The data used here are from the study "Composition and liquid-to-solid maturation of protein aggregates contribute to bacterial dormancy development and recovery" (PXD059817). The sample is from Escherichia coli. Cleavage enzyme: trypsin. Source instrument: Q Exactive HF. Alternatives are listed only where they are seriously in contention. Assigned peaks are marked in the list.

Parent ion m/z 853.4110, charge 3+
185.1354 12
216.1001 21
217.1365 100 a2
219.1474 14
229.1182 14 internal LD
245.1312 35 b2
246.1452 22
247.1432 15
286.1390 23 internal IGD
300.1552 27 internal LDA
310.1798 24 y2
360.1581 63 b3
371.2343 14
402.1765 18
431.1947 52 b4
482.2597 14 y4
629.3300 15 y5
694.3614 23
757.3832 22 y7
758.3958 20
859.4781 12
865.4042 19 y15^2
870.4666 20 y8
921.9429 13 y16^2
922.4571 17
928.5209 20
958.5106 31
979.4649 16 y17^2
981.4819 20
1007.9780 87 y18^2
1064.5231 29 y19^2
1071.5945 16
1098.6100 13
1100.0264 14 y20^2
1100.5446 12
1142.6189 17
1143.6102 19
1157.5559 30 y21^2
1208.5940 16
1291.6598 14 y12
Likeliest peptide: MLDAIGDLFMC[Carbamidomethyl]GHNIIGAFTAYK
How sure: near certain
Alternative assignments: none close
Molecular formula: C115H176N28O32S3 | Calculated monoisotopic mass: 2557.2168 Da | Precursor error: -2.2 ppm | Backbone bonds with an ion: 13 of 22 | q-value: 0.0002 | Species: Escherichia coli | Measured neutral mass: 2557.211 Da | Order not fixed by the main ion series: M1-L2, F9-C11, G12-I15, G17-A18, T20-A21, Y22-K23